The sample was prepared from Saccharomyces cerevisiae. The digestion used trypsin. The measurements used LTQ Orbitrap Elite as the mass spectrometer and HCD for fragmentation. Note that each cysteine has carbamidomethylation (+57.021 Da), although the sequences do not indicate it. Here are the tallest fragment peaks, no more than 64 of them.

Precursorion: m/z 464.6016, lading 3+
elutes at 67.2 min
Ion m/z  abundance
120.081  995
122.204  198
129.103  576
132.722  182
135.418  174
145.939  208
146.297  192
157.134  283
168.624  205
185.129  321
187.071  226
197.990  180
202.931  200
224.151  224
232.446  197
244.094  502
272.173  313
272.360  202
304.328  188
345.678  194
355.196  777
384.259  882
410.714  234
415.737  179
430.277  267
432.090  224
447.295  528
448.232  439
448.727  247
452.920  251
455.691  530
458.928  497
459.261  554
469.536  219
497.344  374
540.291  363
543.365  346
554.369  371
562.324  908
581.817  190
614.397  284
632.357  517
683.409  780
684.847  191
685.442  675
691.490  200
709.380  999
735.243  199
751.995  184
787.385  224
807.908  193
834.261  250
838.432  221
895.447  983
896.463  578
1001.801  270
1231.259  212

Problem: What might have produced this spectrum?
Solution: KAIAIGEFDTAKK
Assignment confidence: 99%
Other contenders: none found

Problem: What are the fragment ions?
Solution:
120.08,immonium F
129.10,y1-H2O
157.13,internal AI-CO
185.13,internal AI
187.07,internal GE
224.15,y4++
355.20,y6++
384.26,b4
410.71,y7-H2O++
415.74,b8++
447.30,y4
448.23,y8++
458.93,p-NH3+++
459.26,p-NH3+++ iso1
497.34,b5
540.29,y10++
554.37,b6
562.32,y5
632.36,y12++
683.41,b7
709.38,y6
838.43,y7
895.45,y8

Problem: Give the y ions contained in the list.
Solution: y4, y5, y6, y7, y8, y10 and y12.

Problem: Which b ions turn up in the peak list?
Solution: b4, b5, b6, b7 and b8.